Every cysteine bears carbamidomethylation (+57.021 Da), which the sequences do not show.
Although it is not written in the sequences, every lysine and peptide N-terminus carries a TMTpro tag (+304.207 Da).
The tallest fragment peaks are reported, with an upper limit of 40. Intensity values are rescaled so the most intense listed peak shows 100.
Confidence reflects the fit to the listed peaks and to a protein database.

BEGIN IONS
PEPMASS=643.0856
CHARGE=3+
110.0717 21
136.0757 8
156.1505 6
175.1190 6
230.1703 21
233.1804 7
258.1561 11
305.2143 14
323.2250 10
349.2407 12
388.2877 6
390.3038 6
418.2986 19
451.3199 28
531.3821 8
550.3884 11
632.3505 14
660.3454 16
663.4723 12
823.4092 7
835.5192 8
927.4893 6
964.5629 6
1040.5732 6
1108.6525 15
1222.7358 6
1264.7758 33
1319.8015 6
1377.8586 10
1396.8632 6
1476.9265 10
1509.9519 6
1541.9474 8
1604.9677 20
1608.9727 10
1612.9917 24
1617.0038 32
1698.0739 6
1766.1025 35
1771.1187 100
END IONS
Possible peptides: {"LIKEGDIVK": "99%"}
Modifications: only the fixed ones; Calculated monoisotopic mass: 1926.2335 Da; Precursor mass error: +0.7 ppm; Share of listed intensity explained: 30%; Cleavages seen: 7 of 8; Source protein: ATP synthase subunit alpha (ATP5F1A, A0A9F2WLS9); Location: 124-132; Observed mass: 1926.235 Da; Residues whose order the peaks leave open: G5-D6
Explained peaks:
ion	m/z
tag ion	305.2143
a1	390.3038
b1	418.2986
y1	451.3199
b2	531.3821
y2	550.3884
y3	663.4723
y5	835.5192
y6	964.5629
b6	1264.7758
b7	1377.8586
y7	1396.8632
b8	1476.9265
y8	1509.9519

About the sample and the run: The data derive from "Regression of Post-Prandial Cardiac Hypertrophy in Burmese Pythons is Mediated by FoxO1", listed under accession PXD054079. The specimen is from Python bivittatus. Sample details: material: heart ventricle tissue; mixed: pooled feeding timepoints (TMT multiplex). Cleavage enzyme: trypsin. The peptides were measured on Q Exactive HF-X. Fragments with a clear isotope pattern were recalculated as singly charged ions.